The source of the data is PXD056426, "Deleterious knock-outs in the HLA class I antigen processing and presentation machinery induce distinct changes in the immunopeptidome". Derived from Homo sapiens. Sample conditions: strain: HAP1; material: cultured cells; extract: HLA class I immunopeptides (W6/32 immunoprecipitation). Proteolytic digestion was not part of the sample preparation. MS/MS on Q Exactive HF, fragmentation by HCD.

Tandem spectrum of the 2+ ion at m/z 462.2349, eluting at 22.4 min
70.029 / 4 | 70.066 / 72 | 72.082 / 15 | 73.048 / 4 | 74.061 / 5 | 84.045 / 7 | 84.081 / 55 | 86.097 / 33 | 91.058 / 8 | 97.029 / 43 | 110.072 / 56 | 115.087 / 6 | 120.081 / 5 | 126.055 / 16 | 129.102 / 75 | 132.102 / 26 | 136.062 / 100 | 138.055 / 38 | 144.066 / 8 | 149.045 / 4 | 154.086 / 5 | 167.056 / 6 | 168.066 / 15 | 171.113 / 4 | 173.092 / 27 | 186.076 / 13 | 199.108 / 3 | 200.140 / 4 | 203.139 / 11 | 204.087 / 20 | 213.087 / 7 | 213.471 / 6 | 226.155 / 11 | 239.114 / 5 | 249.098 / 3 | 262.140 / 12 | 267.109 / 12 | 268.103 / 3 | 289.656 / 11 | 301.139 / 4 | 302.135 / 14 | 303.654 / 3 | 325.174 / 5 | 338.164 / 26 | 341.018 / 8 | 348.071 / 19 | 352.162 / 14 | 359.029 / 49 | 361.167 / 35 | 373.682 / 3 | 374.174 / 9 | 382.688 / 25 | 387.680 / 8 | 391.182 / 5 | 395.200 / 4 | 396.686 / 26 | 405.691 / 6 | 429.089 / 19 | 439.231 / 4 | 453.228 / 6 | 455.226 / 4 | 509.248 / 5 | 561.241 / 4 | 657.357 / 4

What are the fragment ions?
132.102 = y1 +L, 203.139 = y2 +A, 657.357 = y7, 267.109 = b2 +HE, 395.200 = b3 +K, 509.248 = b5 +GG, 303.654 = b6++ +P, 361.167 = b7++ +D, 396.686 = b8++ +A, 249.098 = b2-H2O, 352.162 = b7-H2O++, 387.680 = b8-H2O++, 239.114 = a2, 453.228 = prec-H2O++, 70.066 = P immonium, 84.045 = E-H2O immonium, 84.081 = K-NH3 immonium, 86.097 = L/I immonium, 110.072 = H immonium

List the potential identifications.
#1 HEKGGPDAL, probability 99%

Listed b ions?
b2, b3, b5, b6, b7 and b8.

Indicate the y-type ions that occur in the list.
y1, y2 and y7.

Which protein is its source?
Guanine nucleotide exchange factor DBS (MCF2L, O15068), residues 1066 to 1074.